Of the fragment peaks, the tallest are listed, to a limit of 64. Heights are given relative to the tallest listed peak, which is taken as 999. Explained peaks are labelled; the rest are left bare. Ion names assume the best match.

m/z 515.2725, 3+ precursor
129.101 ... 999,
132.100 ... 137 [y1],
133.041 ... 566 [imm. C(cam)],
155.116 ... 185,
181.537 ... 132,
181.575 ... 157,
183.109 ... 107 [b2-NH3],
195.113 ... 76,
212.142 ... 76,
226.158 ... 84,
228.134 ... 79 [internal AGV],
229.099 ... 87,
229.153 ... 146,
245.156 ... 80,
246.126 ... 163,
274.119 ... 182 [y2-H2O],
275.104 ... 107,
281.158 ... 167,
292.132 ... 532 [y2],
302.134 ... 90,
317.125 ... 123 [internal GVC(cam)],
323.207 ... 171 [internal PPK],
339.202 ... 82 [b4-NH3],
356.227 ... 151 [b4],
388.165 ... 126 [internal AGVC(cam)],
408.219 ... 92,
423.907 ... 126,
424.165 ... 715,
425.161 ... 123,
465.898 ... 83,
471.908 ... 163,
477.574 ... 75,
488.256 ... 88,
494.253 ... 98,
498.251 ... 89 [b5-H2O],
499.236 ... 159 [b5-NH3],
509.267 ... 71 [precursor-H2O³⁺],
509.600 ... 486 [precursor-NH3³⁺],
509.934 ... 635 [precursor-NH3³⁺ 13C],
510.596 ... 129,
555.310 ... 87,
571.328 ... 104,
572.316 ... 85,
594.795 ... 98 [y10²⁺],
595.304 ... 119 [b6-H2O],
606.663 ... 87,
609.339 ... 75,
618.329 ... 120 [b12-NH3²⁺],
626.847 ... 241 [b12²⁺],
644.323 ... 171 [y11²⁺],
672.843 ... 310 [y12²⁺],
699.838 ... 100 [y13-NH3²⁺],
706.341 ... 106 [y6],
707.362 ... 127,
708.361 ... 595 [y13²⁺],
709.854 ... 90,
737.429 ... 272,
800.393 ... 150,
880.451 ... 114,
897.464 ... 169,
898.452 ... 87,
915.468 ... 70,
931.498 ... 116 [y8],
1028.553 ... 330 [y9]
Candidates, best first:
1) KAGVC(cam)PPKKSAQC(cam)L 0.99
PTMs: carbamidomethylation on C5 and carbamidomethylation on C13; Elemental formula: C65H114N20O19S2; Share of listed intensity explained: 51%; Cleavages seen: 9 of 13; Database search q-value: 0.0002; From protein: Antileukoproteinase (SLPI, P03973); Position in protein: 31-44; Organism: Homo sapiens

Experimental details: Sample source (organism): Homo sapiens. No protease was used to prepare these peptides. The instrument was Orbitrap Eclipse, and the fragmentation method was HCD.